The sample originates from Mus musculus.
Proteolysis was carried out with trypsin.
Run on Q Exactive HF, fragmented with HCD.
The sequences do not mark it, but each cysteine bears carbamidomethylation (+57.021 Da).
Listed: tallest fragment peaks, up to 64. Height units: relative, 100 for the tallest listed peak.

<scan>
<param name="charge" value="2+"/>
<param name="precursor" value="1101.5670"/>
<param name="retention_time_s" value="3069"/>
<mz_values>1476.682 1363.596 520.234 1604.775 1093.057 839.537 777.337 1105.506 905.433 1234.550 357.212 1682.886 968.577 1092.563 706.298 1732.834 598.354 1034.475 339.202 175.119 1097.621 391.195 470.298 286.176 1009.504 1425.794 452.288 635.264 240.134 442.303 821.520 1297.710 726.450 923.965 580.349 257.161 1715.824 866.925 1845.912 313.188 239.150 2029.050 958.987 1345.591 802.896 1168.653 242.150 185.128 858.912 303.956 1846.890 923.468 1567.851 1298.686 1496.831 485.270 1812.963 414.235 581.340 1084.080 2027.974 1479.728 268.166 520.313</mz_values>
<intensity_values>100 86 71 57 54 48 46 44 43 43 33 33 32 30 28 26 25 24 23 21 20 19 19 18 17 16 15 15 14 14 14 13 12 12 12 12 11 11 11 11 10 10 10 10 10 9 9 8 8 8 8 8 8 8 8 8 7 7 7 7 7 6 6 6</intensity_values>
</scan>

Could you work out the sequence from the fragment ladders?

Precursor m/z 1101.5670 at 2+ works out to 2201.119 Da neutral mass.

The y series is read from the C-terminus and starts from water plus a proton (19.018):
y1 175.119: +156.101 = R
y3 391.195: +216.076 = a gap that may be D + T, or E + S (this step gives no order)
y4 520.234: +129.039 = E
y5 635.264: +115.030 = D
y6 706.298: +71.034 = A
y7 777.337: +71.039 = A
y8 905.433: +128.096 = K
y9 1034.475: +129.042 = E
y10 1105.506: +71.031 = A
y11 1234.550: +129.044 = E
y12 1363.596: +129.046 = E
y13 1476.682: +113.086 = L/I
y14 1604.775: +128.093 = K
y15 1732.834: +128.059 = Q
y16 1845.912: +113.078 = L/I
Difference between MH+ and the last y ion: 356.21 = residues not identified by this step

b series (read from the N-terminus; start 1.007, a proton):
b2 185.128: +184.121 = a gap that may be A + L/I (this step gives no order)
b3 286.176: +101.048 = T
b4 357.212: +71.036 = A
b5 470.298: +113.086 = L/I
b6 598.354: +128.056 = Q
b7 726.450: +128.096 = K
b8 839.537: +113.087 = L/I
b9 968.577: +129.040 = E
b10 1097.621: +129.044 = E
b11 1168.653: +71.032 = A
b12 1297.710: +129.057 = E
b13 1425.794: +128.084 = K
b14 1496.831: +71.037 = A
b15 1567.851: +71.020 = A
b16 1682.886: +115.035 = D

That gives (184.121 Da)TALQKLEEAEKAADE(216.076 Da)R; these steps do not settle the rest. I and L are not distinguished.

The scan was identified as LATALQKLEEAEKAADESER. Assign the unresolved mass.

184.121 = LA (calculated 184.121)
216.076 = SE (calculated 216.075)
The whole peptide comes to 2201.118 Da, against 2201.119 measured.

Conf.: 99%
Peak labels: 175.119 y1; 185.128 b2; 242.150 int(LQ); 257.161 int(QK); 268.166 b3-H2O; 286.176 b3; 313.188 int(ALQ); 339.202 b4-H2O; 357.212 b4; 391.195 y3; 414.235 int(TALQ); 442.303 a5; 452.288 b5-H2O; 470.298 b5; 520.234 y4; 580.349 b6-H2O; 598.354 b6; 635.264 y5; 706.298 y6; 726.450 b7; 777.337 y7; 802.896 y14²⁺; 821.520 b8-H2O; 839.537 b8; 866.925 y15²⁺; 905.433 y8; 923.468 y16²⁺; 923.965 y16²⁺ isotope; 958.987 y17²⁺; 968.577 b9; 1009.504 y18²⁺; 1034.475 y9; 1092.563 prec-H2O²⁺; 1093.057 prec-NH3²⁺; 1097.621 b10; 1105.506 y10; 1168.653 b11; 1234.550 y11; 1297.710 b12; 1345.591 y12-H2O; 1363.596 y12; 1425.794 b13; 1476.682 y13; 1496.831 b14; 1567.851 b15; 1604.775 y14; 1682.886 b16; 1715.824 y15-NH3; 1732.834 y15; 1845.912 y16